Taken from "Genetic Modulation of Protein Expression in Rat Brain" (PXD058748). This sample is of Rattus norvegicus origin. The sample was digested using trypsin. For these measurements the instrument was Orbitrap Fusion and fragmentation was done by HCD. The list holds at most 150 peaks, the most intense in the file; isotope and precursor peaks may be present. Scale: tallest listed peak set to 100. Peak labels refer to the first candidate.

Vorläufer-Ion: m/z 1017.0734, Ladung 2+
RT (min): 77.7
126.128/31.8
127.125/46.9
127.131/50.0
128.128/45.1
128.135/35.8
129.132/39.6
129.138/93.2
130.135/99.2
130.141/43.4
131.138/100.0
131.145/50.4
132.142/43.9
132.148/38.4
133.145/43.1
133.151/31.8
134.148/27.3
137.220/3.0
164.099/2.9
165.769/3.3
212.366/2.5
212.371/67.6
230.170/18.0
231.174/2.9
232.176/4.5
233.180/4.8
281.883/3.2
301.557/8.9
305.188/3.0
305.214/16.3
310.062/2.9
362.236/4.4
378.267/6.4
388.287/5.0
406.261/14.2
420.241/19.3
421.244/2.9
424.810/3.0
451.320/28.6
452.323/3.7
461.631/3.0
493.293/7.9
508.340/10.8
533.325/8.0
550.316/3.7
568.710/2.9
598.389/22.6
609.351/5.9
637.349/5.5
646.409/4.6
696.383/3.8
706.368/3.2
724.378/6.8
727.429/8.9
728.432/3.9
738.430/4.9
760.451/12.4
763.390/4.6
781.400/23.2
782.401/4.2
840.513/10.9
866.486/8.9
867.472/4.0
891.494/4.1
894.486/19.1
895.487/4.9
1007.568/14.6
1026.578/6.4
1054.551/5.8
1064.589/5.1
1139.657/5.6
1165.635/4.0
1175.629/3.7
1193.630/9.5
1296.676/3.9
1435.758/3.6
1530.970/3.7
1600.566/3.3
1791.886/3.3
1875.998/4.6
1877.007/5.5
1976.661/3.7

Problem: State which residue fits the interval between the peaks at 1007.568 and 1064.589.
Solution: Spacing 57.021 -> glycine (G), residue mass 57.021.

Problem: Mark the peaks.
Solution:
reporter	131.138
reporter	130.135
reporter	129.138
reporter	131.145
reporter	127.131
reporter	127.125
reporter	128.128
reporter	132.142
reporter	130.141
reporter	133.145
reporter	129.132
reporter	132.148
reporter	128.135
reporter	126.128
reporter	133.151
y1	451.320
reporter	134.148
b6	781.400
y2	598.389
b7	894.486
tag ion	305.214
b8	1007.568
b1	406.261
y4	840.513
b10	1193.630
y3	727.429
a7	866.486
b2	493.293
b5	724.378
y6	1026.578
a1	378.267
a4	609.351
y7	1139.657
b4	637.349
b9	1064.589
b7+i	895.487
b6-H2O	763.390
b6+i	782.401
a10	1165.635
y3+i	728.432
a5	696.383
y1+i	452.323
b3	550.316
b10-H2O	1175.629
b12	1435.758
b5-H2O	706.368

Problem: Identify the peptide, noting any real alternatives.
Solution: {"[+304.2071]-TSGSSGLLGELEFK[+304.2071]": "99%"}
Apparently also in the isolation window: [+304.2071]-DLLNMYIETEGK[+304.2071] (2+), giving y2 508.340, b2 533.325, b3 646.409, y4 738.430, b4 760.451, y5 867.472, b5 891.494, b6 1054.551, b8 1296.676